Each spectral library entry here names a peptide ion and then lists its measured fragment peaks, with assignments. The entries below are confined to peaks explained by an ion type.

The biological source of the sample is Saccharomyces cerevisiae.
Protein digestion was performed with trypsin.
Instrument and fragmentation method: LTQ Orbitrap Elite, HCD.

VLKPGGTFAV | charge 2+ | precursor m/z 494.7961
- 120.082	15 [imm. F]
- 185.165	56 [a2]
- 189.123	71 [y2]
- 213.159	41 [b2]
- 437.235	15 [y4]
- 635.391	33 [b7-H2O]
- 648.335	48 [y7]
- 653.398	30 [b7]
- 758.425	32 [y8-H2O]
- 776.431	100 [y8]
- 800.470	79 [b8]
- 871.502	64 [b9]
- 889.519	51 [y9]
Estimated confidence: confident